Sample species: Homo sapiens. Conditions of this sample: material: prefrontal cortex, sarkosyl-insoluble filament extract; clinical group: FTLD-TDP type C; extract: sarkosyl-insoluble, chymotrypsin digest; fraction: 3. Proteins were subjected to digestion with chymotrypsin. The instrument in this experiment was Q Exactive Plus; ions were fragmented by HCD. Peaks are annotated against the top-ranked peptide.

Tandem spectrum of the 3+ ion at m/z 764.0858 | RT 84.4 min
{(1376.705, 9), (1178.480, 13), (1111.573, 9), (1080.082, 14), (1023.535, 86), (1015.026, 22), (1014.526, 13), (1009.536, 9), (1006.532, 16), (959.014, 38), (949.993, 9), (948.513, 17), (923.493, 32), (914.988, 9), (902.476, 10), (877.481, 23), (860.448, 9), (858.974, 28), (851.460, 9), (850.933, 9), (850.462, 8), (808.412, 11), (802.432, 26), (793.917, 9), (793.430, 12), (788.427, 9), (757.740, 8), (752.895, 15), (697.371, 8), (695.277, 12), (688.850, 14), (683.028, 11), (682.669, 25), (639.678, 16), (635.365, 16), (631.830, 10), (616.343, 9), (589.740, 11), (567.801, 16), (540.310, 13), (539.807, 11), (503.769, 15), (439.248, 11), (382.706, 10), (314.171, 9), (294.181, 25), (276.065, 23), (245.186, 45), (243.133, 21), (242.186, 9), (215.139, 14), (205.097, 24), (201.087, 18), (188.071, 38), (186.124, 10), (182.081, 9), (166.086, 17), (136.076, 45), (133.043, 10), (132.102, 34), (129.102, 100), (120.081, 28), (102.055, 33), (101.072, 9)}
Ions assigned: 132.102 is y1 +L | 245.186 is y2 +L | 243.133 is b2 +IE | 635.365 is b5 +RVH | 382.706 is b6^2+ +E | 877.481 is b7 +L | 439.248 is b7^2+ | 1006.532 is b8 +E | 503.769 is b8^2+ | 567.801 is b9^2+ +Q | 631.830 is b10^2+ +Q | 1376.705 is b11 +N | 688.850 is b11^2+ | 752.895 is b12^2+ +K | 802.432 is b13^2+ +V | 858.974 is b14^2+ +L | 923.493 is b15^2+ +E | 959.014 is b16^2+ +A | 1023.535 is b17^2+ +E | 1080.082 is b18^2+ +L | 793.430 is b13-18^2+ | 793.917 is b13-17^2+ | 850.462 is b14-17^2+ | 914.988 is b15-17^2+ | 1014.526 is b17-18^2+ | 1015.026 is b17-17^2+ | 215.139 is a2 | 201.087 is internal EA | 314.171 is internal LEA | 101.072 is imm Q | 102.055 is imm E
Peptide call: IERVHELEQQNKVLEAELL - 99%
Elemental formula: C100H168N28O33
Monoisotopic mass: 2289.2329 Da
Matched intensity: 53%
Cleavages seen: 15 of 18
From protein: Neurofilament light polypeptide (NEFL, P07196)
Protein positions: 105-123
Precursor neutral mass: 2289.236 Da
Order taken from the database: I1-E2, R3-H5